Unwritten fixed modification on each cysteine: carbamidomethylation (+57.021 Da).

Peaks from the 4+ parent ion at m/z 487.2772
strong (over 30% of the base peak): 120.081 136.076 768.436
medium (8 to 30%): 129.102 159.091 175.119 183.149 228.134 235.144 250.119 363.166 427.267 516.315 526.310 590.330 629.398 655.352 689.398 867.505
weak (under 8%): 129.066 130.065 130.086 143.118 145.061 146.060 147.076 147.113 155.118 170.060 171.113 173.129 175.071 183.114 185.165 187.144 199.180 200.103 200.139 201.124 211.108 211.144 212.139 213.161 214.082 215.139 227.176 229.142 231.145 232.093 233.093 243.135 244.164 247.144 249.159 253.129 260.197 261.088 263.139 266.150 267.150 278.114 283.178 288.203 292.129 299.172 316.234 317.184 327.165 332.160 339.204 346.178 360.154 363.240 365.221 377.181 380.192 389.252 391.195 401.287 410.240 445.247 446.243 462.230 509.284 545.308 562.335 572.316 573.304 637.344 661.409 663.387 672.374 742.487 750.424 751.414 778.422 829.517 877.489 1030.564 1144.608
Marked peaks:
175.119	y1+
288.203	y2+
389.252	y3+
526.310	y4+
655.352	y5+
768.436	y6+
867.505	y7+
1030.564	y8+
1144.608	y9+
427.267	b4+
590.330	b5+
689.398	b6+
509.284	y4-NH3+
637.344	y5-H2O+
750.424	y6-H2O+
751.414	y6-NH3+
211.144	b2-NH3+
410.240	b4-NH3+
572.316	b5-H2O+
573.304	b5-NH3+
672.374	b6-NH3+
877.489	b15-H2O++
562.335	a5+
143.118	int(VA-CO)
171.113	int(VA)
185.165	int(VL-CO)
187.144	int(TL-CO)
200.103	int(AQ)
200.139	int(LN-CO)
213.161	int(VL)
215.139	int(TL)
228.134	int(LN)
235.144	int(YV-CO)
243.135	int(LE)
250.119	int(NY-CO)
263.139	int(YV)
278.114	int(NY)
292.129	int(QY)
299.172	int(VAQ)
363.166	int(AQY)
377.181	int(NYV)
380.192	int(LEH)
391.195	int(QYV)
136.076	Y immonium
Top hit: KVAQYVLNYVLEHTLR (secure)
Error: +0.6 ppm
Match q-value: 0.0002
Observed mass: 1945.080 Da
Probably co-isolated: SGSILDLLR, 2+, precursor 487.29. Ions: b2+ 145.061, b3+ 232.093, y3+ 401.287, y4+ 516.315, y5+ 629.398, y6+ 742.487, y7+ 829.517

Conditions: Enzyme: trypsin. The instrument was Q Exactive HF, and the fragmentation method was HCD.